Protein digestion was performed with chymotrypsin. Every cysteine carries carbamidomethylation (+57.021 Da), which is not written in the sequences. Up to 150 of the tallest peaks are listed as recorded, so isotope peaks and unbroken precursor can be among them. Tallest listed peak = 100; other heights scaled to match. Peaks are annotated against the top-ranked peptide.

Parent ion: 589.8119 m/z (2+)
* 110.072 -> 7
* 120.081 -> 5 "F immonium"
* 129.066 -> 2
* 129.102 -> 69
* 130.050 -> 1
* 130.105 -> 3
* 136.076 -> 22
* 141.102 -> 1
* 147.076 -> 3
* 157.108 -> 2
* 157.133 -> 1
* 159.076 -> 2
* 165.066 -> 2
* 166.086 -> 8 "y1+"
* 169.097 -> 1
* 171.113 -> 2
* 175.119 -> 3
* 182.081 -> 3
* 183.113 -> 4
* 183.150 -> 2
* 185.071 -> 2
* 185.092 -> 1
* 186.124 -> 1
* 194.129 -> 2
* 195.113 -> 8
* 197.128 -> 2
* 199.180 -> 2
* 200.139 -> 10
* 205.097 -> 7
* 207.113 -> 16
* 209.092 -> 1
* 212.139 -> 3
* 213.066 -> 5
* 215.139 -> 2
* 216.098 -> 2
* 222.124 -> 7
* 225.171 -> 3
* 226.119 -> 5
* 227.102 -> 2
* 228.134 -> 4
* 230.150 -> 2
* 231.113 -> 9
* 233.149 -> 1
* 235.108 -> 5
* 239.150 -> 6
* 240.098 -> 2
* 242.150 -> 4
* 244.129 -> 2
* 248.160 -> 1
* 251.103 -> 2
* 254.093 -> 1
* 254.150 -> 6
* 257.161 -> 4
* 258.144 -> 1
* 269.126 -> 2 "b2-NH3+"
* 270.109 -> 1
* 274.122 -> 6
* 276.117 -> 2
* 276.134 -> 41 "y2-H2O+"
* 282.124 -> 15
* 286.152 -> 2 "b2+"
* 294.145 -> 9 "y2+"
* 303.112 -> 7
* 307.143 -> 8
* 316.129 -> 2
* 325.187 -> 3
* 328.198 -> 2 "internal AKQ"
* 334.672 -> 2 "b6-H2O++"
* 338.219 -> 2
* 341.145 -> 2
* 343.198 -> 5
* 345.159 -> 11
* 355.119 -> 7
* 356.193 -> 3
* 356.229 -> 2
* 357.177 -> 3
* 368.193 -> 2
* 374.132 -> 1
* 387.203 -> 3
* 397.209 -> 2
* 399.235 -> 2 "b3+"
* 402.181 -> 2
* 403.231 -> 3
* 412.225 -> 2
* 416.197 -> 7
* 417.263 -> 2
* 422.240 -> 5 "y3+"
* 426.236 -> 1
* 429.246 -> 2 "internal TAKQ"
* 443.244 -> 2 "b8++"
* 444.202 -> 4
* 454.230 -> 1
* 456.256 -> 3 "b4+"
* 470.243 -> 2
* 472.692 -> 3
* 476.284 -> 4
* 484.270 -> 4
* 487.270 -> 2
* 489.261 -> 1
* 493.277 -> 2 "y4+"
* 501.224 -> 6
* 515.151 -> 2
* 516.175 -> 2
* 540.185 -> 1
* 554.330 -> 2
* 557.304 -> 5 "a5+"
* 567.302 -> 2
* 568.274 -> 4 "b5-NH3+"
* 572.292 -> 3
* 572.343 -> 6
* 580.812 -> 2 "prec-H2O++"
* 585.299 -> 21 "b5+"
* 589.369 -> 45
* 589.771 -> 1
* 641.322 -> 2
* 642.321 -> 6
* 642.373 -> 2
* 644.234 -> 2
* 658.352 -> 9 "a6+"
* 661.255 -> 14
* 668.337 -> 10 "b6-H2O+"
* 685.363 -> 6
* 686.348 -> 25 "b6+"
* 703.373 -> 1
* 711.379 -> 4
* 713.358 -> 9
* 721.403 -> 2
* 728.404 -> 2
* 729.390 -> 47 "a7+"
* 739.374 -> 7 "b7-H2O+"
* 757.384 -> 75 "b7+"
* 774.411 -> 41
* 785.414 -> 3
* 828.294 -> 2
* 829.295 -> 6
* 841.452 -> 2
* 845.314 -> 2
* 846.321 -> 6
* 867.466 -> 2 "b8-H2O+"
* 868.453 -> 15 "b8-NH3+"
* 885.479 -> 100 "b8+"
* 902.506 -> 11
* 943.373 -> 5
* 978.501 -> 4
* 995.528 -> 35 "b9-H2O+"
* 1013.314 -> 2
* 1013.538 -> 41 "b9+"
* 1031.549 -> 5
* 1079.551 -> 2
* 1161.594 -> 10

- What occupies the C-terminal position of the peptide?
  F (phenylalanine).

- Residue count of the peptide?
  10 residues.

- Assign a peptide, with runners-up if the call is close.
  RELGETAKQF (99%)